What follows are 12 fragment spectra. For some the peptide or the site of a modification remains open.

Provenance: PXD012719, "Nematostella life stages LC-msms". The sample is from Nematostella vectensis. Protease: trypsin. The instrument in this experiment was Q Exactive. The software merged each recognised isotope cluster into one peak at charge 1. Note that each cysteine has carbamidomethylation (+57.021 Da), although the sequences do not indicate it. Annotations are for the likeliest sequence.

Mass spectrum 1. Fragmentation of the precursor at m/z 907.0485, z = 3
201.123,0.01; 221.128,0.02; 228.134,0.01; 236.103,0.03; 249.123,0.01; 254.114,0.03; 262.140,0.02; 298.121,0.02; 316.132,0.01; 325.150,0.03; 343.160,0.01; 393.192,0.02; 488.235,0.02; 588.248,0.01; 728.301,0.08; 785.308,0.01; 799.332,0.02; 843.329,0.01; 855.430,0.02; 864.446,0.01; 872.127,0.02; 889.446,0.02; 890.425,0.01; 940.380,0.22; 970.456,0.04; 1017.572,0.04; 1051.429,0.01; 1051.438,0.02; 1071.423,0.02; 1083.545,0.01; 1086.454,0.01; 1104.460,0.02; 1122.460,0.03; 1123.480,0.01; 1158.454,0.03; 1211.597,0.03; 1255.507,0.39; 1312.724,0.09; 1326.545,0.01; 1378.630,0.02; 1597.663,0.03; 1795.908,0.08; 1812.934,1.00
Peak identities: 393.192 -> y3, 728.301 -> y6, 843.329 -> y7, 940.380 -> y8, 1071.423 -> y9, 1158.454 -> y10, 1255.507 -> y11, 1326.545 -> y12, 1597.663 -> y15, 799.332 -> y15(2+), 1051.438 -> b12, 1122.460 -> b13, 588.248 -> b7-18, 1104.460 -> b13-18, 298.121 -> int PSM-18, 316.132 -> int PSM, 343.160 -> int APSS
Candidate sequences:
- MGSASTAASSEAAPSSAPSMPDYGDMSR - 90%
Modified residues: none | Formula: C108H171N31O45S3 | Bonds covered: 10 of 27 | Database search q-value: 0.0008 | Observed mass: 2718.124 Da | Stretches of unproven order: M1-A12, P14-S16, Y23-D25, M26-R28

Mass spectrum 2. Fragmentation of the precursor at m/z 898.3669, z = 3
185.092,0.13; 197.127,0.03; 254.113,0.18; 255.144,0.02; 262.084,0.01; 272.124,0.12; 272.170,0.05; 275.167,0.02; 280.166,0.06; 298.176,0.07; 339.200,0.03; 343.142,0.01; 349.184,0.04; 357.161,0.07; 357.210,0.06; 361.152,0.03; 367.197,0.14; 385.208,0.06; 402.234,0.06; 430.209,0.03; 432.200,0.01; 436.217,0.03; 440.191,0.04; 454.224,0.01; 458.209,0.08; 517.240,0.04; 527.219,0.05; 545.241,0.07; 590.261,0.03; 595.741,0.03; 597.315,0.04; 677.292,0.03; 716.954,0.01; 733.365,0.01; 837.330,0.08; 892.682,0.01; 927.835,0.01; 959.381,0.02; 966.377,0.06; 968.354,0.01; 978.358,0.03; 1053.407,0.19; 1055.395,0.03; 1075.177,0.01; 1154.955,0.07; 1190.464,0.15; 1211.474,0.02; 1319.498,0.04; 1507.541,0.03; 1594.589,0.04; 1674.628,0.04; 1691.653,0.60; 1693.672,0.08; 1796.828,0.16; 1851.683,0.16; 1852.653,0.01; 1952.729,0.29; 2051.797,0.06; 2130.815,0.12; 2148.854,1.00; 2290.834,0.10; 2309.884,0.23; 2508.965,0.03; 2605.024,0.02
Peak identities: 272.170 -> y2, 432.200 -> y3, 590.261 -> y5, 677.292 -> y6, 837.330 -> y7, 966.377 -> y8, 1053.407 -> y9, 1190.464 -> y10, 595.741 -> y10(2+), 1319.498 -> y11, 1594.589 -> y14, 1691.653 -> y15, 1851.683 -> y16, 1952.729 -> y17, 2051.797 -> y18, 2148.854 -> y19, 1154.955 -> y20(2+), 2508.965 -> y22, 185.092 -> b2, 272.124 -> b3, 385.208 -> b4, 545.241 -> b5, 1211.474 -> b22(2+), 255.144 -> y2-17, 1674.628 -> y15-17, 968.354 -> y17-17(2+), 2130.815 -> y19-18, 2290.834 -> y20-18, 254.113 -> b3-18, 367.197 -> b4-18, 527.219 -> b5-18, 357.210 -> a4, 517.240 -> a5, 892.682 -> parent-17(3+), 197.127 -> int PV, 262.084 -> int TC, 280.166 -> int PSL-18, 298.176 -> int PSL, 343.142 -> int SLC-18, 357.161 -> int CPV, 361.152 -> int SLC, 458.209 -> int PSLC
Candidate sequences:
- SPSLCPVTCPSGMEHSECSSACPR - 99%
Modified residues: only the fixed ones | Formula: C105H169N33O40S5 | Bonds covered: 18 of 23 | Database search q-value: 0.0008 | Observed mass: 2692.079 Da | Stretches of unproven order: S1-P2, S11-M13, S20-A21, P23-R24

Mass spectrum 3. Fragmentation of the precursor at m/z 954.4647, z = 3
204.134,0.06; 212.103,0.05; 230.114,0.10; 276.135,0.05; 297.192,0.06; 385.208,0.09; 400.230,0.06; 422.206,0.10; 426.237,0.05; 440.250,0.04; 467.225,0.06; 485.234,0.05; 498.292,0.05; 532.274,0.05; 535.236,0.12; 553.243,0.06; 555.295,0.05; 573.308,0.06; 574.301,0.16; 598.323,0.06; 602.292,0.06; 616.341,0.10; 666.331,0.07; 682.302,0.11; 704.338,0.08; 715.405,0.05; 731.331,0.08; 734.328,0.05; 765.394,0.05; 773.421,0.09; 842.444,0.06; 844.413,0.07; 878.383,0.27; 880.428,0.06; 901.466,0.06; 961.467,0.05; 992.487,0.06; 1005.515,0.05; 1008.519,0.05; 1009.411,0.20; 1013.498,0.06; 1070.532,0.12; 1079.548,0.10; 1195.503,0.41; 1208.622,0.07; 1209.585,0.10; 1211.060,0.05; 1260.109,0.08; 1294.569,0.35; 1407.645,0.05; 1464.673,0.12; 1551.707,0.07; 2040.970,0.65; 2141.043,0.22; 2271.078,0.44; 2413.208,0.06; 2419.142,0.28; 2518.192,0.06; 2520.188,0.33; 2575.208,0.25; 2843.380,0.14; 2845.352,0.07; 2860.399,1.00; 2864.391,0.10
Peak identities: 204.134 -> y2, 422.206 -> y4, 553.243 -> y5, 666.331 -> y6, 765.394 -> y7, 880.428 -> y8, 1008.519 -> y9, 1079.548 -> y10, 992.487 -> y18(2+), 2040.970 -> y19, 1070.532 -> y20(2+), 2271.078 -> y21, 1209.585 -> y22(2+), 1260.109 -> y23(2+), 230.114 -> b3, 532.274 -> b11(2+), 535.236 -> y5-18, 212.103 -> b3-18, 426.237 -> b5-18, 573.308 -> b6-18, 704.338 -> b7-18
Candidate sequences:
- AGTLTFMVGGKEEGFEQAKDVLMSMGK - 99%
Modified residues: none | Formula: C124H201N31O40S3 | Bonds covered: 16 of 26 | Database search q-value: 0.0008 | Observed mass: 2860.372 Da | Stretches of unproven order: A1-T3, G10-K11, E12-Q17, S24-M25, G26-K27

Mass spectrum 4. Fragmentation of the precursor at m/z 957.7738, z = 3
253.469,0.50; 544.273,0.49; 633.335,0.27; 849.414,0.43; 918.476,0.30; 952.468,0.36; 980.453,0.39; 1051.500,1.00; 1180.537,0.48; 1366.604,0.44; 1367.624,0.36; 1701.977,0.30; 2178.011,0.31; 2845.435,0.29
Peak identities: 544.273 -> y4, 849.414 -> y7, 980.453 -> y8, 1051.500 -> y9, 1180.537 -> y10, 1366.604 -> y11, 633.335 -> b5
Candidate sequences:
- VFCLLGDGESAEGAVWEAMSFASFYK - 90%
Modified residues: only the fixed ones | Formula: C131H187N29O40S2 | Bonds covered: 7 of 25 | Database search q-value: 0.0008 | Observed mass: 2870.300 Da | Stretches of unproven order: V1-L5, G6-V15, S20-A22, S23-K26

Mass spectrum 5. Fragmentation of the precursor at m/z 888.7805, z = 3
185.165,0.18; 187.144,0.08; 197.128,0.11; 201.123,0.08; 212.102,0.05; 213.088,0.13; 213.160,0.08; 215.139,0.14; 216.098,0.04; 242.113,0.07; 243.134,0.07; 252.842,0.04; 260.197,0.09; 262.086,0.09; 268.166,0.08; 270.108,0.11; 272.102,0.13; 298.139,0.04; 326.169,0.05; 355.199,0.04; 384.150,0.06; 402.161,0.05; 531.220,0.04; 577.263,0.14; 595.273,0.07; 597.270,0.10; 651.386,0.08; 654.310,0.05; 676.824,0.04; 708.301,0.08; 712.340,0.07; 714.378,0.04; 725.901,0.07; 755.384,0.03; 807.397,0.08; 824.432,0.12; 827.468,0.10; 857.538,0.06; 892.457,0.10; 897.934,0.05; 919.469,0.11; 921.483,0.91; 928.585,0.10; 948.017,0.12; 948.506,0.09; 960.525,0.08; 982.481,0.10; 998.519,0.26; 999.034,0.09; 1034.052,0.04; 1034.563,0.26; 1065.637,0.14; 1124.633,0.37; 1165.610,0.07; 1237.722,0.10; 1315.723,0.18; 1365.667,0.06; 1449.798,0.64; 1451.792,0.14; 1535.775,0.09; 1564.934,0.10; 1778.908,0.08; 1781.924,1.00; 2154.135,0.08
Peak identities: 714.378 -> y5, 827.468 -> y6, 1124.633 -> y9, 1237.722 -> y10, 1449.798 -> y12, 272.102 -> b3-18
Candidate sequences:
- GTMYTIGDQTFPDLPSIIEFYKK - 60%
Observed mass: 2663.320 Da

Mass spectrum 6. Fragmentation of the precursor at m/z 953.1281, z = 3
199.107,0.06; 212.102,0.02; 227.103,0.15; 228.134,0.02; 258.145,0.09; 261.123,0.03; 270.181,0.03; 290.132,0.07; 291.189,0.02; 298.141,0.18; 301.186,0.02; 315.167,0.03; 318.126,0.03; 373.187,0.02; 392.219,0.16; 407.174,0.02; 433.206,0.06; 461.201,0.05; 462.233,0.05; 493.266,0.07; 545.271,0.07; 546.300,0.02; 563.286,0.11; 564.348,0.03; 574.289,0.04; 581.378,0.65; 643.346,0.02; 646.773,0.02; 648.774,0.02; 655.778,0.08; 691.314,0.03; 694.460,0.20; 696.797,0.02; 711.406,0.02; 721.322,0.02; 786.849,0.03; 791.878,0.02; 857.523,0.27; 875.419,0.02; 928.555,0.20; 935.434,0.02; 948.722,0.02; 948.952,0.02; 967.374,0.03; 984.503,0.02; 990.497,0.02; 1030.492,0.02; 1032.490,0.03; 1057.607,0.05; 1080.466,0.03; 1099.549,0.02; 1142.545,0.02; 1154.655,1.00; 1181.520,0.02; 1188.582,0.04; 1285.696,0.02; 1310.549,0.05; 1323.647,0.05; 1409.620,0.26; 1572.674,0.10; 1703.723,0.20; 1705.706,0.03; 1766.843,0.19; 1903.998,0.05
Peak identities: 581.378 -> y5, 291.189 -> y5(2+), 694.460 -> y6, 857.523 -> y7, 928.555 -> y8, 1057.607 -> y9, 1154.655 -> y10, 1285.696 -> y11, 643.346 -> y11(2+), 228.134 -> b2, 967.374 -> b8, 1080.466 -> b9, 1181.520 -> b10, 1310.549 -> b11, 655.778 -> b11(2+), 1409.620 -> b12, 1572.674 -> b13, 786.849 -> b13(2+), 1703.723 -> b14, 564.348 -> y5-17, 646.773 -> b11-18(2+), 696.797 -> b12-17(2+), 199.107 -> int PE-28, 227.103 -> int PE, 298.141 -> int PEA, 461.201 -> int PEAY, 574.289 -> int PEAYL
Candidate sequences:
- LNNDEEDHITEVYMPEAYLPPVLR - 99%
Modified residues: none | Formula: C127H193N31O42S | Bonds covered: 13 of 23 | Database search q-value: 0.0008 | Observed mass: 2856.362 Da | Stretches of unproven order: L1-N2, N3-H8, P20-R24

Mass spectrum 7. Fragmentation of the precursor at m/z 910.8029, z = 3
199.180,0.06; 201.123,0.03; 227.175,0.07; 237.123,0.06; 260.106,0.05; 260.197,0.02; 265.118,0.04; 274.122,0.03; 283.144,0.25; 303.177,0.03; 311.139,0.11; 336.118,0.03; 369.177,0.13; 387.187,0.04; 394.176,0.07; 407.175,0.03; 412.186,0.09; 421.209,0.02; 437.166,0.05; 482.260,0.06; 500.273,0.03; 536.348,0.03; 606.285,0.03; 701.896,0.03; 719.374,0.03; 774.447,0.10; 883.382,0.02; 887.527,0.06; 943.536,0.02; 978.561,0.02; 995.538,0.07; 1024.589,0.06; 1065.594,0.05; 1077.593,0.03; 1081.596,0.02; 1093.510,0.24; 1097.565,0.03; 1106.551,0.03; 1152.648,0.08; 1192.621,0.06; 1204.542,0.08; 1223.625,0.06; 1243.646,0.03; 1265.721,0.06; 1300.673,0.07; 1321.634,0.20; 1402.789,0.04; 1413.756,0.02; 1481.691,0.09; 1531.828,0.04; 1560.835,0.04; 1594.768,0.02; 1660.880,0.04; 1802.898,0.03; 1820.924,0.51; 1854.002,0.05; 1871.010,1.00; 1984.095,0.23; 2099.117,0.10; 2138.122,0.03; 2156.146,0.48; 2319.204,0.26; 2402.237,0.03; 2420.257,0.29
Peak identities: 303.177 -> y2, 774.447 -> y7, 887.527 -> y8, 1024.589 -> y9, 1152.648 -> y10, 1265.721 -> y11, 1402.789 -> y12, 701.896 -> y12(2+), 1531.828 -> y13, 1660.880 -> y14, 1871.010 -> y16, 1984.095 -> y17, 2099.117 -> y18, 2156.146 -> y19, 2319.204 -> y20, 2420.257 -> y21, 311.139 -> b2, 412.186 -> b3, 2138.122 -> y19-18, 2402.237 -> y21-18, 394.176 -> b3-18, 283.144 -> a2, 201.123 -> int IS, 237.123 -> int YT-28, 265.118 -> int YT, 336.118 -> int YGD, 437.166 -> int TYGD, 606.285 -> int PLEEH, 719.374 -> int PLEEHL
Candidate sequences:
- FYTYGDIPLEEHLQHISSLALQR - 99%
Modified residues: none | Formula: C125H188N32O37 | Bonds covered: 15 of 22 | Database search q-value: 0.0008 | Observed mass: 2729.387 Da | Stretches of unproven order: F1-Y2, P8-L9, S17-L21, Q22-R23

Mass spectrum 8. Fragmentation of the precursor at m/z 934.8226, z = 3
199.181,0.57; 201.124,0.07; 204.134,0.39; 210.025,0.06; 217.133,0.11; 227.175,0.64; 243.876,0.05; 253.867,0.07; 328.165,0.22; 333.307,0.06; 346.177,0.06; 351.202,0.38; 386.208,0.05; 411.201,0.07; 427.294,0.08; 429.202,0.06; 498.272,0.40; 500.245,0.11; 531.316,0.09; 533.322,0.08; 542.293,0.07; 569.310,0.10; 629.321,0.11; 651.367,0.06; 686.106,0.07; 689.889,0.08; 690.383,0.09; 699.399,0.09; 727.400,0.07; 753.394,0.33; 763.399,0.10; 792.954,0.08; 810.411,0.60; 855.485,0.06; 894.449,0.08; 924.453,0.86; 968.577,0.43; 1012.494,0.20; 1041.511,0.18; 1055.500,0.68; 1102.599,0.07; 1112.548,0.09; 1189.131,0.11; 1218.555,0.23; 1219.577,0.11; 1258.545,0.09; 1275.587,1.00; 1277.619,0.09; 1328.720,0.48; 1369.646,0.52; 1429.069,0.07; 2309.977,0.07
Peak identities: 204.134 -> y2, 351.202 -> y3, 498.272 -> y4, 569.310 -> y5, 753.394 -> y7, 810.411 -> y8, 924.453 -> y9, 1055.500 -> y10, 1218.555 -> y11, 1275.587 -> y12, 227.175 -> b2, 427.294 -> b4, 727.400 -> b7, 855.485 -> b8, 968.577 -> b9, 533.322 -> b10(2+), 792.954 -> b15(2+), 1258.545 -> y12-17, 199.181 -> a2, 201.124 -> int LS, 328.165 -> int PFT-18, 346.177 -> int PFT
Candidate sequences:
- LLLSANDKLPFTTLGYMNGPSAFFGK - 99%
Modified residues: none | Formula: C131H200N30O36S | Bonds covered: 16 of 25 | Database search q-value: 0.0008 | Observed mass: 2801.446 Da | Stretches of unproven order: L3-S4, A5-D7, F11-L14, P20-S21, G25-K26

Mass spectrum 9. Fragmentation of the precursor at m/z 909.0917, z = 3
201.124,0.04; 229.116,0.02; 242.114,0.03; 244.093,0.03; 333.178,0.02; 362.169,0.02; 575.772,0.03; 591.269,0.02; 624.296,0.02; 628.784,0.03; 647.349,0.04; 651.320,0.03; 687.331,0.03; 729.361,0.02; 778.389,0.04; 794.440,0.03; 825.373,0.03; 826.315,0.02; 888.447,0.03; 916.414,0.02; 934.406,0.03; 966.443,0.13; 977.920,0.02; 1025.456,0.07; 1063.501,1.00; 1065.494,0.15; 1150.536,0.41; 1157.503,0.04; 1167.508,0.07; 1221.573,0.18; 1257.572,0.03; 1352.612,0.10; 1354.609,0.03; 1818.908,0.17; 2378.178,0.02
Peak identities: 647.349 -> y6, 778.389 -> y7, 966.443 -> y9, 1063.501 -> y10, 1150.536 -> y11, 575.772 -> y11(2+), 1221.573 -> y12, 1352.612 -> y13, 201.124 -> b2, 916.414 -> b8-18, 1157.503 -> b11-18, 1257.572 -> b12-17, 229.116 -> int ID, 242.114 -> int GPS, 244.093 -> int DQ
Candidate sequences:
- SIDQFDDIGPSVVMASPGMMQSGLSR - 90%
Modified residues: none | Formula: C114H185N31O40S3 | Bonds covered: 8 of 25 | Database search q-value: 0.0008 | Observed mass: 2724.253 Da | Stretches of unproven order: S1-I2, D3-V13, G18-M19, Q21-R26

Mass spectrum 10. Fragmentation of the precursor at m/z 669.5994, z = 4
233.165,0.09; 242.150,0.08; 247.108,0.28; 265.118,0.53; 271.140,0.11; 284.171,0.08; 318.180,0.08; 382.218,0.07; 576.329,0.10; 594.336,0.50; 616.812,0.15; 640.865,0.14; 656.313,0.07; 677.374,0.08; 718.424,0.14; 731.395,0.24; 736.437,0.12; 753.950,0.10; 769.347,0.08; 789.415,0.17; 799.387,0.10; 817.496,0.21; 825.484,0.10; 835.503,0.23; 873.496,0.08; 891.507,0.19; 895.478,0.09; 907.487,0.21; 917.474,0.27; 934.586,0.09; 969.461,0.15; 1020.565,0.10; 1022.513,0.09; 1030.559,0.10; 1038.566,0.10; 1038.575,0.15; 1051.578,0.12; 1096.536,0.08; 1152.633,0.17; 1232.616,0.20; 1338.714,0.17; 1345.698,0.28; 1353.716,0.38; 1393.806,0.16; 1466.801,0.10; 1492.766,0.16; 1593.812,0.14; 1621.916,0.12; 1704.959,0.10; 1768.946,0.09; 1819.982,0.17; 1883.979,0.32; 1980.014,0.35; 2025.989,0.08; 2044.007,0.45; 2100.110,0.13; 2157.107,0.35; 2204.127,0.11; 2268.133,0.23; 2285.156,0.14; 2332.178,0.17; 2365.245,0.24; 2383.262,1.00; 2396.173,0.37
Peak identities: 284.171 -> y2, 594.336 -> y5, 731.395 -> y6, 917.474 -> y7, 1030.559 -> y8, 1232.616 -> y10, 616.812 -> y10(2+), 1345.698 -> y11, 1492.766 -> y12, 1593.812 -> y13, 2383.262 -> y20, 895.478 -> y15-18(2+), 2365.245 -> y20-18, 656.313 -> b5-18, 265.118 -> a2, 382.218 -> int PQR, 576.329 -> int PQRPP, 677.374 -> int PQRPPT
Candidate sequences:
- EYPQRPPTLTFISDIWHPNVHK - 99%
Modified residues: none | Formula: C125H183N33O33 | Bonds covered: 10 of 21 | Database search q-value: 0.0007 | Observed mass: 2674.368 Da | Stretches of unproven order: E1-Y2, P3-L9, S13-D14, P18-V20, H21-K22

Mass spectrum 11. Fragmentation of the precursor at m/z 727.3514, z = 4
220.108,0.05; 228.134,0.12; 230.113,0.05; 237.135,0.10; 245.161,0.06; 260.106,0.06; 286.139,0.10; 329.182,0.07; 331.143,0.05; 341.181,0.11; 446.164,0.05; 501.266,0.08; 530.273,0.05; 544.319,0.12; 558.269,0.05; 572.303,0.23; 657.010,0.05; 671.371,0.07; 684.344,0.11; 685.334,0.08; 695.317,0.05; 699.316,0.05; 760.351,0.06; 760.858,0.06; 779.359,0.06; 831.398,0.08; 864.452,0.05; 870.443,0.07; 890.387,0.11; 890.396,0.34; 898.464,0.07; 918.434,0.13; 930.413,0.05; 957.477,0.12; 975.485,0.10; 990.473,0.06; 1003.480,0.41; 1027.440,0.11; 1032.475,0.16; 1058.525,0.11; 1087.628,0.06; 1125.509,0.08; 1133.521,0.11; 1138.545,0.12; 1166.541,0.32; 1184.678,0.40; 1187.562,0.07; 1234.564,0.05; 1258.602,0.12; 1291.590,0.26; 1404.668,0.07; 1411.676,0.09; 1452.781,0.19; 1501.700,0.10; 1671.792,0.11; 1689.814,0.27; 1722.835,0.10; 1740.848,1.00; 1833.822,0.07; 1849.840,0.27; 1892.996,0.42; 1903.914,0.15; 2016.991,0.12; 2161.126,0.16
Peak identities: 684.344 -> y6, 870.443 -> y8, 957.477 -> y9, 1058.525 -> y10, 1187.562 -> y11, 1258.602 -> y12, 1740.848 -> y17, 1903.914 -> y18, 2016.991 -> y19, 237.135 -> b2, 890.396 -> b7, 1003.480 -> b8, 1166.541 -> b9, 760.858 -> b13(2+), 1722.835 -> y17-18, 695.317 -> b12-18(2+), 975.485 -> a8, 1138.545 -> a9, 329.182 -> int SLQ
Candidate sequences:
- VHDLCHQLYPGSLQAETSSVSSHTPR - 90%
Modified residues: only the fixed ones | Formula: C123H192N38O42S | Bonds covered: 11 of 25 | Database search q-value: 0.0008 | Observed mass: 2905.376 Da | Stretches of unproven order: V1-H2, D3-Q7, P10-L13, S19-V20, S21-R26

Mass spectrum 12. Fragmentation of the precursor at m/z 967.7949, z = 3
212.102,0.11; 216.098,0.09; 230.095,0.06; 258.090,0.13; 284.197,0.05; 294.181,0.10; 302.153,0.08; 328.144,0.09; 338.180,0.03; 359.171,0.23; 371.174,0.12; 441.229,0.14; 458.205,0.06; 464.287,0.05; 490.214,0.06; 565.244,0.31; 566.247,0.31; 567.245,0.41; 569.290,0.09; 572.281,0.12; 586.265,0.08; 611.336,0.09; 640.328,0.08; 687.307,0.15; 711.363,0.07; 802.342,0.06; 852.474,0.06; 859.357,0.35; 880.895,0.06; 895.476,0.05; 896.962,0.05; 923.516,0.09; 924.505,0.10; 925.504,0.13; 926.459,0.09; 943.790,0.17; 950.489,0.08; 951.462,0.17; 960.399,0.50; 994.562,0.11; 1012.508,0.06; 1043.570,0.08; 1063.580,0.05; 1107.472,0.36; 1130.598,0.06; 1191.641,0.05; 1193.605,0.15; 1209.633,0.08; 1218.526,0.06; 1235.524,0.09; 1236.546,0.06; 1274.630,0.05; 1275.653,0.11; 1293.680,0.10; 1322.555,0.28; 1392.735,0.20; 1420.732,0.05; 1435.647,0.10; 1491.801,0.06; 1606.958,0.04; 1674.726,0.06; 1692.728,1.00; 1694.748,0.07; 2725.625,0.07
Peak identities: 338.180 -> y2, 572.281 -> y4, 687.307 -> y5, 802.342 -> y6, 859.357 -> y7, 960.399 -> y8, 1107.472 -> y9, 1235.524 -> y10, 1322.555 -> y11, 1435.647 -> y12, 1692.728 -> y14, 284.197 -> b3, 611.336 -> b6, 852.474 -> b8, 923.516 -> b9, 994.562 -> b10, 1209.633 -> b12, 1674.726 -> y14-18, 464.287 -> b5-18, 1063.580 -> b11-18, 1191.641 -> b12-18, 216.098 -> int SQ, 230.095 -> int PC-28, 258.090 -> int PC, 371.174 -> int PCL, 458.205 -> int PCLS, 569.290 -> int PTELQ, 586.265 -> int PCLSQ, 640.328 -> int PTELQA
Candidate sequences:
- VALPTELQAASQPCLSQFTGDDSFYR - 99%
Modified residues: only the fixed ones | Formula: C127H193N33O43S | Bonds covered: 16 of 25 | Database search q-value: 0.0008 | Observed mass: 2900.363 Da | Stretches of unproven order: V1-L3, P4-E6, L7-Q8, S11-Q12, P13-C14, S23-F24, Y25-R26